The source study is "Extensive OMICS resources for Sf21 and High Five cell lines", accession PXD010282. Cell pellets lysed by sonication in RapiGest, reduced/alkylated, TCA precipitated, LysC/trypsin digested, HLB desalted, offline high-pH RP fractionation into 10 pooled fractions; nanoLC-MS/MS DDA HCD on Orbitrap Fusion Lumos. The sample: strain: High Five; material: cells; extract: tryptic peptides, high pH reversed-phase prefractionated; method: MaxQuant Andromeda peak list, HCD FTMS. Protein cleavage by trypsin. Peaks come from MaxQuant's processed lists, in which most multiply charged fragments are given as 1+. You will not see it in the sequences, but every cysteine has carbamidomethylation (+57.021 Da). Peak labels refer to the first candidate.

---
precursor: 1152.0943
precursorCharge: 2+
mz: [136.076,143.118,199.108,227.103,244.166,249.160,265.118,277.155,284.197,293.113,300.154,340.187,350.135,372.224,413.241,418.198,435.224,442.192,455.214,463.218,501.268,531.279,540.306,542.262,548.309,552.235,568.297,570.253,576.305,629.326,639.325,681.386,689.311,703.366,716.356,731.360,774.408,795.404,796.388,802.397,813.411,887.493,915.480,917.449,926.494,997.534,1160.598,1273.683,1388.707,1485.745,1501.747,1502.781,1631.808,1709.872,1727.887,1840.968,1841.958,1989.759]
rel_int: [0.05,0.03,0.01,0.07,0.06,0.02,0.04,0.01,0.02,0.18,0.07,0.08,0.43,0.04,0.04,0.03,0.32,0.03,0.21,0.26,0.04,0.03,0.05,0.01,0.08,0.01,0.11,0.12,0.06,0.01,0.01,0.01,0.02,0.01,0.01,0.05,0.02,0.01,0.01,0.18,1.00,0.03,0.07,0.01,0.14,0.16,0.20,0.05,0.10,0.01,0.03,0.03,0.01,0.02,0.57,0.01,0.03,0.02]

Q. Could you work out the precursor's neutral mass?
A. The expression (m/z − 1.00728) × 2 evaluates to 2302.174 Da.

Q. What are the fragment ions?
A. y2 (244.166), y4 (372.224), y5 (501.268), y6 (629.326), y7 (716.356), y8 (813.411), y9 (926.494), y10 (997.534), y11 (1160.598), y12 (1273.683), y13 (1388.707), y16 (1727.887), y17 (1840.968), b2 (293.113), b3 (350.135), b4 (463.218), b5 (576.305), b7 (802.397), b8 (915.480), y8-H2O (795.404), y8-NH3 (796.388), y16-H2O (1709.872), a2 (265.118), a4 (435.224), a5 (548.309), a7 (774.408), a8 (887.493), int(PE-CO) (199.108), int(PE) (227.103), int(IY-CO) (249.160), int(IY) (277.155), int(GII) (284.197), int(EGI) (300.154), int(IPE) (340.187), int(EGII) (413.241), int(PSQE) (442.192), int(PELD) (455.214), int(PELDI) (568.297), int(PSQEGA) (570.253), int(PELDIY) (731.360), imm(Y) (136.076), y17 M+1 (1841.958)

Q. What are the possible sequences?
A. YEGIIPELDIYAIPSQEGAPK
Match probability: 0.99
Lower-ranked matches: none